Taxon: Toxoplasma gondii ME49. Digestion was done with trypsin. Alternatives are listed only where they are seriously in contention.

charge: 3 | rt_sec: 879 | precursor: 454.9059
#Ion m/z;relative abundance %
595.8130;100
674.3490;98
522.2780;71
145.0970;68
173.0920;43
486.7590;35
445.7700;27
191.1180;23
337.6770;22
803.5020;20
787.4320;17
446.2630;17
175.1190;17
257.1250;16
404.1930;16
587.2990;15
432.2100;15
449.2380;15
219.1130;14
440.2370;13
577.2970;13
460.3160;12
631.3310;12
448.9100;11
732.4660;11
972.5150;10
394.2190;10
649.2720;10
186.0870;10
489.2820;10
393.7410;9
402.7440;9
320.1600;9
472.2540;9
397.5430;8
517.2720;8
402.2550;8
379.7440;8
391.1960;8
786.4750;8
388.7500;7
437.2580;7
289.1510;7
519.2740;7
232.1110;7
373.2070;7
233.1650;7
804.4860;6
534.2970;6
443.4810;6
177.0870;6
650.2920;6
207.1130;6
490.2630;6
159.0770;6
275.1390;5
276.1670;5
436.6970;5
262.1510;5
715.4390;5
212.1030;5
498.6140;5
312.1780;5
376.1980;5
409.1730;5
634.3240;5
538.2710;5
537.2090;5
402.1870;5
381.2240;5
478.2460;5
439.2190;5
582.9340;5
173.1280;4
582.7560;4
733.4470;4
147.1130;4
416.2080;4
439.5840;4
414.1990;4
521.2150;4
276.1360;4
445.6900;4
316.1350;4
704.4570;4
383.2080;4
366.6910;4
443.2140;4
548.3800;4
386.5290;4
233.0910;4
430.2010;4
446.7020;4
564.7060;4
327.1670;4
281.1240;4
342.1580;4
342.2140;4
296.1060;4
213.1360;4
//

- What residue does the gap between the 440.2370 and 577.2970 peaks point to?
  Measured gap 137.0600 versus residue mass 137.0589: a match to histidine (H).

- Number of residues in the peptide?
  12 residues in total.

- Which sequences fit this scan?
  {"TAFAGQLPHQHR": 0.99}

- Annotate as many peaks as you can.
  {"y(1)+": 175.1190, "y(2)+": 312.1780, "y(3)+": 440.2370, "y(4)+": 577.2970, "y(4)++": 289.1510, "y(5)+": 674.3490, "y(5)++": 337.6770, "y(6)+": 787.4320, "y(6)++": 394.2190, "y(8)+": 972.5150, "y(8)++": 486.7590, "y(9)++": 522.2780, "y(10)++": 595.8130, "y(10)+++": 397.5430, "y(11)++": 631.3310, "b(2)+": 173.0920, "b(3)+": 320.1600, "b(4)+": 391.1960, "y(8)-NH3++": 478.2460, "y(10)-NH3++": 587.2990, "a(2)+": 145.0970, "int. GQ": 186.0870, "int. AF-CO": 191.1180, "int. AF": 219.1130, "int. AGQ": 257.1250, "int. FAG": 276.1360, "int. FAGQ": 404.1930}